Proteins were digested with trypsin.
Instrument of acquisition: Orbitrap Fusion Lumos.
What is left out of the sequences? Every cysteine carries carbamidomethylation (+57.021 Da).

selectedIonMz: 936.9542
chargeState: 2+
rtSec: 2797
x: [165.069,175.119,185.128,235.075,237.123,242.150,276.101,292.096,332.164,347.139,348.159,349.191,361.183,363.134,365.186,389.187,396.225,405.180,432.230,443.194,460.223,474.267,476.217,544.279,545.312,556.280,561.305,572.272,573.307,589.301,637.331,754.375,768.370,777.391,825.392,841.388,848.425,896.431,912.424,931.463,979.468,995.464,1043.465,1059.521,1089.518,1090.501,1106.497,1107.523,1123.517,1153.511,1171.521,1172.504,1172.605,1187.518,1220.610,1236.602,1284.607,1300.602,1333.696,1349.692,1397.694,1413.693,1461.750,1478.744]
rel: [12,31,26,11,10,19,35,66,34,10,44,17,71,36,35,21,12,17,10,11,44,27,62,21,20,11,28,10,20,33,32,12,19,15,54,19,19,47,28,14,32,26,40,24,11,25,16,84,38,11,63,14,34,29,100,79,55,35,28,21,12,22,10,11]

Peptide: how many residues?
Residue count: 16.

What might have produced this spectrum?
LAM[+31.9898]QIIQM[+15.9949]AGMYLGER
ID confidence: 90%

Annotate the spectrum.
175.119 y1; 185.128 b2; 276.101 internal M[+15.9949]AG; 347.139 internal QM[+15.9949]A; 348.159 b3; 361.183 y3; 363.134 internal AM[+31.9898]Q; 389.187 internal IQM[+15.9949]; 405.180 internal M[+31.9898]QI; 460.223 internal IQM[+15.9949]A; 474.267 y4; 476.217 b4; 561.305 a5; 572.272 b5-NH3; 589.301 b5; 637.331 y5; 754.375 y13-H2O²⁺; 768.370 y6; 825.392 y7; 896.431 y8; 979.468 y9-CH4SO; 1043.465 y9; 1107.523 y10-CH4SO; 1153.511 y10-H2O; 1171.521 y10; 1220.610 y11-CH4SO; 1284.607 y11; 1333.696 y12-CH4SO; 1397.694 y12; 1461.750 y13-CH4SO

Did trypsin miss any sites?
It has none.

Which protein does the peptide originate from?
DUF4840 domain-containing protein (CLI71_02015, A0A2A6EIA7), residues 168 to 183 (not unique: other genes encoding it, 7).

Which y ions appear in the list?
y1, y3, y4, y5, y6, y7, y8, y9, y10, y11 and y12.

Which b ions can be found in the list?
b2, b3, b4 and b5.